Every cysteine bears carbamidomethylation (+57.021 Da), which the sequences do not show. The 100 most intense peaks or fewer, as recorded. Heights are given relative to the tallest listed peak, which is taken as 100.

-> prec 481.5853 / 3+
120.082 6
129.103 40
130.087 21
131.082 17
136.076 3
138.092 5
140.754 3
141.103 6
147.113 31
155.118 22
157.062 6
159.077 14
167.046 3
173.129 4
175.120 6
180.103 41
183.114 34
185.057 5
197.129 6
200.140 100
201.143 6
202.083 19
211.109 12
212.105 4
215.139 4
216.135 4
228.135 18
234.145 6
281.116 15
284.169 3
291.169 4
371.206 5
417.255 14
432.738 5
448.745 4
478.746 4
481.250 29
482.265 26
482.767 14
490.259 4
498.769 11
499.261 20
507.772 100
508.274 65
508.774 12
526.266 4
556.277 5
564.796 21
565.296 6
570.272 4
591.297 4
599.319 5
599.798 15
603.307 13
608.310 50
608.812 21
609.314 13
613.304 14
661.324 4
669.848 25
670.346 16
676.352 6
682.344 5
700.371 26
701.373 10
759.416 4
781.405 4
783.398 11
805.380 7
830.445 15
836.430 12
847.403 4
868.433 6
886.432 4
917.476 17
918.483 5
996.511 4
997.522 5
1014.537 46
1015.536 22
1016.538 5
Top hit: NLSNPSARPNTGSK - almost certain, 99%
Elemental formula: C58H99N21O22; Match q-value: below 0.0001; Neutral mass: 1441.734 Da
Identified fragments: 507.772 y10++, 200.140 a2, 508.274 y10++ 13C, 608.310 y12++, 1014.537 y10, 129.103 y1-H2O, 147.113 y1, 1015.536 y10 13C, 608.812 y12++ 13C, 564.796 y11++, 130.087 y1-NH3, 499.261 y10-NH3++, 202.083 internal SN, 228.135 b2, 131.082 internal SA-CO, 917.476 y9, 830.445 y8, 599.798 y12-NH3++, 159.077 internal SA, 613.304 b6, 603.307 y6, 609.314 y12++ 13C2, 211.109 b2-NH3, 508.774 y10++ 13C2, 498.769 y10-H2O++, 234.145 y2, 565.296 y11++ 13C, 201.143 a2 13C, 997.522 y10-NH3, 918.483 y9 13C, 371.206 y7-H2O++, 1016.538 y10 13C2, 556.277 y11-NH3++, 759.416 y7, 216.135 y2-H2O, 996.511 y10-H2O, 526.266 b5, 291.169 y3, 212.105 internal NP

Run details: Source species: Arabidopsis thaliana. Experimental condition: strain: Col-0; genotype: wild type; material: seedlings (cotyledons); treatment: lincomycin; time: 6 days after sowing; extract: soluble protein fraction. Protein cleavage by trypsin. Recorded on Q Exactive.